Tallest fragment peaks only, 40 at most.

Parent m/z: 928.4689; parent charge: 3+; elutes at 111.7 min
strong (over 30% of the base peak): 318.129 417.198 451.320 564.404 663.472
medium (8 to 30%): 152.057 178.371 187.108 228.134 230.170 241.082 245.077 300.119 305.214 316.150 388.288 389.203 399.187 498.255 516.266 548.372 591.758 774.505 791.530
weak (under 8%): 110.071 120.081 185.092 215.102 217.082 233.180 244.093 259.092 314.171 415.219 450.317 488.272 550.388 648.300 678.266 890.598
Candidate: TTDVVVAGEFDQGSDEENVQVLK[TMTpro]
Probability correct: 0.90
Modified residues: a TMTpro tag on K23
Formula: C113[13C]7H192N28[15N]2O45
Theoretical neutral mass: 2782.3833 Da
Protein: Chymotrypsinogen B (Ctrb1, Q9CR35)
Residues: 80-102
Precursor neutral mass: 2782.385 Da
Order not fixed by the main ion series: T1-D3, V6-N18
Interpreted peaks:
m/z 451.32: y1+
m/z 564.40: y2+
m/z 663.47: y3+
m/z 791.53: y4+
m/z 890.60: y5+
m/z 318.13: b3+
m/z 417.20: b4+
m/z 516.27: b5+
m/z 774.51: y4-NH3+
m/z 185.09: b2-H2O+
m/z 300.12: b3-H2O+
m/z 399.19: b4-H2O+
m/z 498.26: b5-H2O+
m/z 389.20: a4+
m/z 488.27: a5+
m/z 187.11: int. DV-CO
m/z 215.10: int. DV
m/z 217.08: int. TD
m/z 228.13: int. VQ
m/z 241.08: int. EE-H2O
m/z 244.09: int. DQ
m/z 245.08: int. DE
m/z 259.09: int. EE
m/z 314.17: int. DVV
m/z 316.15: int. TDV
m/z 415.22: int. TDVV
m/z 120.08: imm F
m/z 305.21: cleaved tag

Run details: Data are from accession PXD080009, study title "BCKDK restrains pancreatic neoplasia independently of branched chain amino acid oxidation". The sample analysed here came from Mus musculus. The sample: material: pancreas tissue; extract: phosphopeptide enrichment (Fe-NTA). Enzyme: trypsin. The mass spectrometer used was Orbitrap Fusion Lumos, with HCD as the fragmentation method.